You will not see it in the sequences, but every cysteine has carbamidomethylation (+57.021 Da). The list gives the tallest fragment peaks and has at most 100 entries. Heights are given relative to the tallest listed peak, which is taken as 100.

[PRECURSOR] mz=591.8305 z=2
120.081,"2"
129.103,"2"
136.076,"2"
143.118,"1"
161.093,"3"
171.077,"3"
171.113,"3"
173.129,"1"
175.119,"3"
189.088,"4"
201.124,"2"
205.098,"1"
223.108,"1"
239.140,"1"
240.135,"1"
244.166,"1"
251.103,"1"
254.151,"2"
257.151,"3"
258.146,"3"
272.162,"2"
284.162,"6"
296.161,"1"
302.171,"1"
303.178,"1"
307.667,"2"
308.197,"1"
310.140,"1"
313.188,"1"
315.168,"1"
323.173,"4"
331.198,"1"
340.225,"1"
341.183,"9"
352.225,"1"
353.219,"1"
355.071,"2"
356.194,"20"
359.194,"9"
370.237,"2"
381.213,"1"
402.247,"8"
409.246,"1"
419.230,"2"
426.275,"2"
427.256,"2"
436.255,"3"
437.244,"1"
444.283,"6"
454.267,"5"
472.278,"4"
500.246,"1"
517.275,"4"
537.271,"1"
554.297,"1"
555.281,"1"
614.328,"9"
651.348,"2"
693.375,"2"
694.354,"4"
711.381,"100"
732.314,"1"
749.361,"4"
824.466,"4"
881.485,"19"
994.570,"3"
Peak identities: 175.119: y1, 303.178: y2, 402.247: y3, 517.275: y4, 614.328: y5, 307.667: y5^2, 711.381: y6, 356.194: y6^2, 824.466: y7, 881.485: y8, 994.570: y9, 189.088: b2, 302.171: b3, 359.194: b4, 472.278: b5, 500.246: y4-NH3, 693.375: y6-H2O, 694.354: y6-NH3, 171.077: b2-H2O, 284.162: b3-H2O, 341.183: b4-H2O, 454.267: b5-H2O, 161.093: a2, 331.198: a4, 444.283: a5, 143.118: internal LG-CO, 171.113: internal LG, 173.129: internal SL-CO, 201.124: internal SL, 240.135: internal SLG-H2O, 258.146: internal SLG, 308.197: internal LPP, 310.140: internal PPD, 537.271: internal PPDVQ
Proposed sequence: TSLGLPPDVQR
Estimated probability: 99%
Modifications: none
Formula: C51H87N15O17
Monoisotopic mass: 1181.6404 Da
Intensity explained: 82%
Protein match: 72 kDa type IV collagenase (MMP2, P08253)
Position in protein: 557-567
Species: Homo sapiens
Order not shown by the fragments: T1-S2

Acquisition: The sample is from Homo sapiens. The spectra were recorded with HCD fragmentation.